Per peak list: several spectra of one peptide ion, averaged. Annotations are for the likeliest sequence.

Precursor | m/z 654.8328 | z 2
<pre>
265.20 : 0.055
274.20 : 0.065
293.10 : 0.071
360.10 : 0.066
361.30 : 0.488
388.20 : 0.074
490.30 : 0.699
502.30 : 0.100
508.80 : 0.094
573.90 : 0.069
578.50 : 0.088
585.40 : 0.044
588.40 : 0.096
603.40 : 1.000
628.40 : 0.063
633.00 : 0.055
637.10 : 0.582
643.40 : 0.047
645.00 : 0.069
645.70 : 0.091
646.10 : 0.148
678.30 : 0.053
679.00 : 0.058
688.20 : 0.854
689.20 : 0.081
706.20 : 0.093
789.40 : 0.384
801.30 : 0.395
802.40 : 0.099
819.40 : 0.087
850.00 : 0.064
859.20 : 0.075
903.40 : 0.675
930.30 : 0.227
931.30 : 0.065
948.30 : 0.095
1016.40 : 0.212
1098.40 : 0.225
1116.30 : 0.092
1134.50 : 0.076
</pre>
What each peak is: y2 +VR at 274.20 | y3 +S at 361.30 | y4 +E at 490.30 | y5 +L at 603.40 | y6 +W at 789.40 | y7 +N at 903.40 | y8 +I at 1016.40 | y8++ at 508.80 | b2 +EY at 293.10 | b5 +INW at 706.20 | b6 +L at 819.40 | b7 +E at 948.30 | b9 +SV at 1134.50 | y5-H2O at 585.40 | b3-H2O at 388.20 | b4-H2O at 502.30 | b5-H2O at 688.20 | b6-H2O at 801.30 | b7-H2O at 930.30 | a2 at 265.20 | a5 at 678.30 | precursor-H2O++ at 646.10 | b5-H2O isotope at 689.20
Best candidate: EYINWLESVR
Chance of being right: 99%
Mods: none
Cleavages seen: 8 of 9
Protein match: Mitochondrial acidic protein mam33 (SPBC776.07, O94675)
Species: Schizosaccharomyces pombe
Residues whose order the peaks leave open: E1-Y2

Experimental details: The sample was sourced from Schizosaccharomyces pombe. Fragmentation: CID. Fragment m/z values are accurate only to about 0.5.